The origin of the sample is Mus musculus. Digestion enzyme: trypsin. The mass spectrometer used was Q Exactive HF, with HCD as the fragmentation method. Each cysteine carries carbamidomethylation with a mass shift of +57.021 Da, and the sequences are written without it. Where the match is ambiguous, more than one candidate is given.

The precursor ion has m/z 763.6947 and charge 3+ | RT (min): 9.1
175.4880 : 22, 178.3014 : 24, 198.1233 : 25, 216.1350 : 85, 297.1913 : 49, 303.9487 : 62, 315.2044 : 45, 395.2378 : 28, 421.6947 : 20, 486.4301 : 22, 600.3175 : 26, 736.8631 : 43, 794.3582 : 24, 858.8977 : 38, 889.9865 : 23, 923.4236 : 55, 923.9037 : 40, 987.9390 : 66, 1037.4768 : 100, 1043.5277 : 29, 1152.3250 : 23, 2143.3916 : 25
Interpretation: SKVEEEDTGDRPGASGAGNREK
Posterior probability: 0.90
Mods: none | Elemental formula: C90H149N31O39 | Calculated mass: 2288.0629 Da | Error: -0.3 ppm | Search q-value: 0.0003 | From protein: EH domain binding protein 1-like 1 (Ehbp1l1, E9QP49) | Location: 376-397 | Protein's organism: Mus musculus | Precursor neutral mass: 2288.062 Da
Assignments: 198.1233 -> b2-H2O; 216.1350 -> b2; 297.1913 -> b3-H2O; 315.2044 -> b3; 600.3175 -> y12^2; 736.8631 -> y15^2; 858.8977 -> y17^2; 923.4236 -> y18^2; 987.9390 -> y19^2; 1037.4768 -> y20^2; 1043.5277 -> y11